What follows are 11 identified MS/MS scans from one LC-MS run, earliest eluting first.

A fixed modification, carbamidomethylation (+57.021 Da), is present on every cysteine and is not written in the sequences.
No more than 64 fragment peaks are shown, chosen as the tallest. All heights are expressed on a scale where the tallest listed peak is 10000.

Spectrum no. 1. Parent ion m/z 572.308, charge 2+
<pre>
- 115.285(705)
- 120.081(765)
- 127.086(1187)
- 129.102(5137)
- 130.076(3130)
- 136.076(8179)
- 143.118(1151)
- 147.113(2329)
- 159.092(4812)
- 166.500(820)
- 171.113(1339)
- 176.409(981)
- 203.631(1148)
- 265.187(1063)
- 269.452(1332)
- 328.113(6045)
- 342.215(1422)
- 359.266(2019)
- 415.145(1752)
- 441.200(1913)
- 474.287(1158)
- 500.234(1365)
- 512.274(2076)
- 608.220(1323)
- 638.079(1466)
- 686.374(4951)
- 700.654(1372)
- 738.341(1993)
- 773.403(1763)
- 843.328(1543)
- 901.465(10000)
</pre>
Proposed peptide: AGIGASPDDLVK as its M+1 isotope
Confidence: 99%
Calculated monoisotopic mass: 1141.5979 Da; Explained intensity: 49%; Protein: Probable glucan endo-1,3-beta-glucosidase eglC (CB0940_09944, A0A2G5HG26)
Assignments:
901.47 y9+
328.11 int PDD
129.10 y1-H2O+
686.37 y6+
147.11 y1+
359.27 y3+
441.20 int PDDL
773.40 y7+
415.15 int SPDD
474.29 y4+

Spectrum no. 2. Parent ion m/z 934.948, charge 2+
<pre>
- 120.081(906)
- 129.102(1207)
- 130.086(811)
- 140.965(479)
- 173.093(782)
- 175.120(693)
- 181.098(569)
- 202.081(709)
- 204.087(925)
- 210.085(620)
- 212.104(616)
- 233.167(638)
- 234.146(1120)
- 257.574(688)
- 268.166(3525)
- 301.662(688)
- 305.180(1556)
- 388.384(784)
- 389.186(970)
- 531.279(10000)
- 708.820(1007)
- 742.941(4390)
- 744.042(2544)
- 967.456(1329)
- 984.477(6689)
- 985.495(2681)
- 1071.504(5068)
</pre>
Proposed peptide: ATIFSNYSPNNQPEASK as its M+1 isotope
Confidence: 90%
Calculated monoisotopic mass: 1866.8748 Da; Explained intensity: 66%
Assignments:
531.28 y5+
984.48 y9+
1071.50 y10+
268.17 b3-H2O+
305.18 y3+
967.46 y9-NH3+
129.10 y1-H2O+
234.15 y2+
120.08 imm F
130.09 y1-NH3+
173.09 b2+
202.08 int SN
212.10 int PN

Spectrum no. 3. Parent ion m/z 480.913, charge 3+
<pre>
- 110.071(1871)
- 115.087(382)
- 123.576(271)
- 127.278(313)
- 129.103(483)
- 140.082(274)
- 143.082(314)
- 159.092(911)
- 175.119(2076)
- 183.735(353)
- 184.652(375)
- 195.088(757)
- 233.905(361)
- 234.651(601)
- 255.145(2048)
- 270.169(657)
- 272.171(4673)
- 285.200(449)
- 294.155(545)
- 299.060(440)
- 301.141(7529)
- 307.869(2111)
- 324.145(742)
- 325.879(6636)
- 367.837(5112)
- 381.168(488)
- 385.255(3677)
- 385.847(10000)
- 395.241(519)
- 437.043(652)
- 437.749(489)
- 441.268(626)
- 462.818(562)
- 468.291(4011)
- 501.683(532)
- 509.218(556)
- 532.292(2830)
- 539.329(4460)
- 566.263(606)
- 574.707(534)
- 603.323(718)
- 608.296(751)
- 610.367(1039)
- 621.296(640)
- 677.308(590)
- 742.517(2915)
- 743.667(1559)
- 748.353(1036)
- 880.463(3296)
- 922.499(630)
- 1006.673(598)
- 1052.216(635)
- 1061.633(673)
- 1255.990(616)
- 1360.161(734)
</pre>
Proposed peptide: AGWHGVGTAAM[+15.9949]LPR as its M+1 isotope
Confidence: 99%
Calculated monoisotopic mass: 1438.7140 Da; Explained intensity: 36%
Assignments:
272.17 y2+
539.33 y5-CH4SO+
468.29 y4-CH4SO+
385.26 y3+
532.29 y4+
175.12 y1+
255.15 y2-NH3+
110.07 imm H
610.37 y6-CH4SO+
748.35 b8-H2O+
159.09 imm W
608.30 b6+
603.32 y5+
509.22 b5+
294.16 int HGV
381.17 int GWH

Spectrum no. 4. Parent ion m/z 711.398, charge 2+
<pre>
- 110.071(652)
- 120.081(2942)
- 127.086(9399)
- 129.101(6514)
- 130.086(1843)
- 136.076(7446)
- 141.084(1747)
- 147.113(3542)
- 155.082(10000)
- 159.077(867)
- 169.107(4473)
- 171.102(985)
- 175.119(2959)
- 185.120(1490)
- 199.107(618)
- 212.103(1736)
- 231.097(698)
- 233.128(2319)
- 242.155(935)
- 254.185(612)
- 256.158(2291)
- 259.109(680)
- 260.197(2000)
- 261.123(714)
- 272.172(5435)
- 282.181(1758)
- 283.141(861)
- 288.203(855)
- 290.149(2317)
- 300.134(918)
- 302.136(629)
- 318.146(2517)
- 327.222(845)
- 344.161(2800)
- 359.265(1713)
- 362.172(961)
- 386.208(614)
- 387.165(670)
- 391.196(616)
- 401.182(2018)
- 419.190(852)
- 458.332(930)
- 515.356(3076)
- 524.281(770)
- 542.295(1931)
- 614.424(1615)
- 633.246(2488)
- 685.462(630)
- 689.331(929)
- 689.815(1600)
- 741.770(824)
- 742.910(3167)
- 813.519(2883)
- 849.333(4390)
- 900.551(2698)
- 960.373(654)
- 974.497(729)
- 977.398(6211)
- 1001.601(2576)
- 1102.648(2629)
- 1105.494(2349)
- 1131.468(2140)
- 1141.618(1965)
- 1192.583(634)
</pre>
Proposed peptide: GPYTTSGAAVGVVLK as its M+2 isotope
Confidence: 99%
Calculated monoisotopic mass: 1418.7769 Da; Explained intensity: 53%
Assignments:
155.08 b2+
127.09 a2+
136.08 imm Y
129.10 y1-H2O+
147.11 y1+
515.36 y5+
813.52 y9+
344.16 int PYT-H2O
900.55 y10+
1102.65 y12+
1001.60 y11+
318.15 b3+
233.13 int PY-CO
290.15 a3+
401.18 b4-H2O+
260.20 y2+
130.09 y1-NH3+
359.27 y3+
614.42 y6+
362.17 int PYT
458.33 y4+
300.13 b3-H2O+
419.19 b4+
261.12 int PY
685.46 y7+
391.20 a4+

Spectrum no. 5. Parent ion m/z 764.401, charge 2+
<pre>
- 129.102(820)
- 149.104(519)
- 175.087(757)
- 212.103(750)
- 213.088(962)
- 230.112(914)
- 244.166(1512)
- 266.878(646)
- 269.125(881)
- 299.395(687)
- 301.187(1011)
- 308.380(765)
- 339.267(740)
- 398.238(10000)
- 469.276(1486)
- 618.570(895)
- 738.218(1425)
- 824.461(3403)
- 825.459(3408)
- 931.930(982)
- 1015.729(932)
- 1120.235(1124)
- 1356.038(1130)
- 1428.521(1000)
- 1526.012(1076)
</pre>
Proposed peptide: QTGWTIGNLSAPGPK as its M+1 isotope
Confidence: 90%
Calculated monoisotopic mass: 1525.7889 Da; Explained intensity: 48%; Protein: Ecp2 effector protein-like domain-containing protein (CKM354_001128400, A0A9P3CWS1)
Assignments:
398.24 y4+
244.17 y2+
469.28 y5+
301.19 y3+
213.09 b2-NH3+
230.11 b2+
269.13 b3-H2O+
129.10 y1-H2O+
212.10 b2-H2O+

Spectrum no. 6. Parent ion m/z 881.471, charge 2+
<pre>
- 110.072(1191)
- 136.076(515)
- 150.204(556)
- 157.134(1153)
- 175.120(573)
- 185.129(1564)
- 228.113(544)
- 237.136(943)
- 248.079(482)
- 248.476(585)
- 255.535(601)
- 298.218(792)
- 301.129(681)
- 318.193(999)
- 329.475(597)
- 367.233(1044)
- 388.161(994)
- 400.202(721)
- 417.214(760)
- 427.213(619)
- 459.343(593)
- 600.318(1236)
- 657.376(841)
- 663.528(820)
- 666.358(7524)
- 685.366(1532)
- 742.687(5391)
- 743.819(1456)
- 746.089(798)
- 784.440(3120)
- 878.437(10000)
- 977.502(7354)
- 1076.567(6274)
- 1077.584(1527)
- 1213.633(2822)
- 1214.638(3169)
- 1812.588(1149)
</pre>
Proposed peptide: AILSYHVVPDVYTAGR as its M+1 isotope
Confidence: 99%
Calculated monoisotopic mass: 1759.9257 Da; Explained intensity: 75%
Assignments:
878.44 y8+
666.36 y6+
977.50 y9+
1076.57 y10+
1214.64 y11+ isotope
784.44 b7+
1213.63 y11+
185.13 b2+
685.37 b6+
1077.58 b10-H2O+
110.07 imm H
157.13 a2+
367.23 b4-H2O+
388.16 int SYH
237.14 int HV
657.38 a6+
298.22 b3+
301.13 int YH
175.12 y1+
136.08 imm Y

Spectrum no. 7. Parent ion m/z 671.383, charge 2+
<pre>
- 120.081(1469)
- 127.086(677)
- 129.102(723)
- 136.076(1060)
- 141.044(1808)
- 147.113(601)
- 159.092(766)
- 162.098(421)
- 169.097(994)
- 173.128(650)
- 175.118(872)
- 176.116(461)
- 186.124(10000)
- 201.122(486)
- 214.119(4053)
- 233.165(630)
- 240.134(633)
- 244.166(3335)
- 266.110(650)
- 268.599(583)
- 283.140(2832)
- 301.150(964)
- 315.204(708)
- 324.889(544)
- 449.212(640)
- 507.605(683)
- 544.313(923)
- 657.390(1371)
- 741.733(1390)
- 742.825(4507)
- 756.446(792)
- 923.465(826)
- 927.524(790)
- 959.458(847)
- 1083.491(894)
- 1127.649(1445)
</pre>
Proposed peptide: NVSLGNVISAAAPK as its M+1 isotope
Confidence: 99%
Calculated monoisotopic mass: 1339.7460 Da; Explained intensity: 60%
Assignments:
186.12 a2+
214.12 b2+
244.17 y2+
283.14 b3-H2O+
1127.65 y12+
657.39 y7+
169.10 int AP
301.15 b3+
544.31 y6+
927.52 y10+
129.10 y1-H2O+
315.20 y3+
173.13 int SL-CO
240.13 int AAP
147.11 y1+
201.12 int SL

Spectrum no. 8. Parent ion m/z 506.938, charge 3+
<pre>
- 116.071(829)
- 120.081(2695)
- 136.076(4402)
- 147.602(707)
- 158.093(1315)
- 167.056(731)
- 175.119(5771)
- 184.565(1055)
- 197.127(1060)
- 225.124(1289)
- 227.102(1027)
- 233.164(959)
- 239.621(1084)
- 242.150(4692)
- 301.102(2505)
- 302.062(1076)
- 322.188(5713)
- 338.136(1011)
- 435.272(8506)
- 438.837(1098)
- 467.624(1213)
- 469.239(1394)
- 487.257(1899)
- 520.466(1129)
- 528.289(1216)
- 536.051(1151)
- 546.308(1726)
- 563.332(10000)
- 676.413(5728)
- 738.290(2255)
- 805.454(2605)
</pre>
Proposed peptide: IQSTGPEELQLFR as its M+1 isotope
Confidence: 99%
Calculated monoisotopic mass: 1516.7886 Da; Explained intensity: 70%; Protein: Beta-cyclopiazonate dehydrogenase (CB0940_06506, A0A2G5I111)
Assignments:
563.33 y4+
435.27 y3+
175.12 y1+
676.41 y5+
322.19 y2+
242.15 b2+
120.08 imm F
805.45 y6+
487.26 b5+
546.31 y4-NH3+
469.24 b5-H2O+
158.09 y1-NH3+
225.12 b2-NH3+
227.10 int PE

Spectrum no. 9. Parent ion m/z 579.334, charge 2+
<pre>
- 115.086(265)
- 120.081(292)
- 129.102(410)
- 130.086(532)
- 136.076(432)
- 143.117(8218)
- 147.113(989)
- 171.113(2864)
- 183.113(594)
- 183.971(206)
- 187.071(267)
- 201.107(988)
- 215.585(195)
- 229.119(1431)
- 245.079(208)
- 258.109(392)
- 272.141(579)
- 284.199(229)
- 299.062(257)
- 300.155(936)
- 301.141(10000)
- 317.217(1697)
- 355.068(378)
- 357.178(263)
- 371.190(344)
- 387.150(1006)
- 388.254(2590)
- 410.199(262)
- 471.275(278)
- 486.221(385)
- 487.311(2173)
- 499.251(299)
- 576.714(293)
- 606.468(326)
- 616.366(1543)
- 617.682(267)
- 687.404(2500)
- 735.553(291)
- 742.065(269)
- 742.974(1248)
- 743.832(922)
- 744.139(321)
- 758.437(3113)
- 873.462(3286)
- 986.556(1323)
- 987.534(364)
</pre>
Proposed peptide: GILDAAEVAGLK as its M+1 isotope
Confidence: 99%
Calculated monoisotopic mass: 1155.6499 Da; Explained intensity: 61%
Assignments:
143.12 a2+
873.46 y9+
758.44 y8+
171.11 b2+
388.25 y4+
687.40 y7+
317.22 y3+
616.37 y6+
229.12 int LD
986.56 y10+
387.15 int DAAE
147.11 y1+
300.16 int LDA
130.09 y1-NH3+
129.10 y1-H2O+
258.11 int DAA
371.19 int LDAA
187.07 int DA
357.18 int EVAG
284.20 b3+

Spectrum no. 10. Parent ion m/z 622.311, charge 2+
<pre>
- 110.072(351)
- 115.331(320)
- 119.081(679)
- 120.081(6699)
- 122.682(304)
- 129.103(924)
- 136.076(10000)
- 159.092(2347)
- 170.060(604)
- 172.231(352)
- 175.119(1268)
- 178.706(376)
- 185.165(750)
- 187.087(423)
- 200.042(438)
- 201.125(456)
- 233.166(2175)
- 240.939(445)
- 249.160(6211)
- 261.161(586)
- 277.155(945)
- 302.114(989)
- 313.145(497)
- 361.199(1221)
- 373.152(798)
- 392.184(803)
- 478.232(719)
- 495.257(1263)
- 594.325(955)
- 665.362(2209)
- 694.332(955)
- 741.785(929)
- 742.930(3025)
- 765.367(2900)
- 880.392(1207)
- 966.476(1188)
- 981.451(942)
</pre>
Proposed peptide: YLDWAVNSFK as its M+1 isotope
Confidence: 99%
Calculated monoisotopic mass: 1241.6081 Da; Explained intensity: 63%
Assignments:
136.08 imm Y
120.08 imm F
249.16 a2+
159.09 imm W
665.36 y6+
495.26 y4+
966.48 y8+
302.11 int DW
594.33 y5+
277.16 b2+
129.10 y1-H2O+
392.18 b3+
373.15 int DWA
478.23 y4-NH3+

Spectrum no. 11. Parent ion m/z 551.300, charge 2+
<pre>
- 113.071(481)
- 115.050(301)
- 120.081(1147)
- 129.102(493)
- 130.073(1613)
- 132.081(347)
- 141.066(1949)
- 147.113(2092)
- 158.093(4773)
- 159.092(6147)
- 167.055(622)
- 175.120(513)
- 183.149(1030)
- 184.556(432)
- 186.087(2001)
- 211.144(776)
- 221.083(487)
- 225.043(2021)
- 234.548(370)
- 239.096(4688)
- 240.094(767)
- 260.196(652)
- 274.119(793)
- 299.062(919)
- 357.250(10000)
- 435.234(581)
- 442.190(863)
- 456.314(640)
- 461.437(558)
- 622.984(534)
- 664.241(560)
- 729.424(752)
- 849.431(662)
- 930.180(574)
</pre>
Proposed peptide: NAWSWVPLK as its M+1 isotope
Confidence: 99%
Calculated monoisotopic mass: 1099.5815 Da; Explained intensity: 59%
Assignments:
357.25 y3+
159.09 imm W
158.09 a2+
147.11 y1+
186.09 b2+
183.15 int PL-CO
274.12 int WS
211.14 int PL
729.42 y6+
260.20 y2+
456.31 y4+
129.10 y1-H2O+

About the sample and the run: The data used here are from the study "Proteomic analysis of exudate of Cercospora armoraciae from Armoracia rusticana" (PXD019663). Organism of origin: Cercospora armoraciae. Sample conditions: material: hyphal exudate droplets; medium: potato dextrose agar; time: 20 days growth. The digesting enzyme was trypsin. Recorded on Orbitrap Fusion Lumos.